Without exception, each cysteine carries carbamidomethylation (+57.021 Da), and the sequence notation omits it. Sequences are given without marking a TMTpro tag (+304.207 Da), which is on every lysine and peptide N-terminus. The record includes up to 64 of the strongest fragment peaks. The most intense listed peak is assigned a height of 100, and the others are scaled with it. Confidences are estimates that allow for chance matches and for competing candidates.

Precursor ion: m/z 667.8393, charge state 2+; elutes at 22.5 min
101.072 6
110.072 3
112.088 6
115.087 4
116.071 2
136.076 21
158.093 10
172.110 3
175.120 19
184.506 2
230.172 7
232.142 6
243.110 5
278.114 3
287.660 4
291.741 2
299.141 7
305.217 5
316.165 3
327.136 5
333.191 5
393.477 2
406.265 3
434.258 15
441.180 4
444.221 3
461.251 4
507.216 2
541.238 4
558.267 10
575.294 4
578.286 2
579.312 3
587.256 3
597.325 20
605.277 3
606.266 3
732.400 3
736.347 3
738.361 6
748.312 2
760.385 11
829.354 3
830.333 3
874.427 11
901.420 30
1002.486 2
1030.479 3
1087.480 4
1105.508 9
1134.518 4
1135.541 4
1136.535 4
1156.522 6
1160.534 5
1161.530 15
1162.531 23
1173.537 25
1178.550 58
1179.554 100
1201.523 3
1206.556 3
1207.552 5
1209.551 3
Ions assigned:
- 901.420: y7
- 136.076: immonium Y
- 597.325: b2
- 175.120: y1
- 434.258: b1
- 760.385: b3
- 874.427: b4
- 558.267: y5-NH3
- 158.093: y1-NH3
- 738.361: y6
- 232.142: y2
- 101.072: immonium Q
- 112.088: immonium R-NH3
- 333.191: y3
- 305.217: cleaved tag
- 441.180: internal YYN
- 461.251: y4
- 575.294: y5
- 732.400: a3
- 316.165: y3-NH3
- 444.221: y4-NH3
- 406.265: a1
- 579.312: b2-H2O
- 1002.486: b5
Proposed peptide: EYYNQTGR - 99%
Matched intensity: 37% | Cleavages seen: 7 of 7 | Protein: Actin-related protein 10 (Actr10, Q9QZB7) | Protein positions: 376-383 | Organism: Mus musculus | Neutral mass: 1333.664 Da | Residues whose order the peaks leave open: none

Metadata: Biological source: Mus musculus. Experimental condition: material: medial prefrontal cortex. Proteins were digested with trypsin. Mass spectrometer: Orbitrap Fusion Lumos.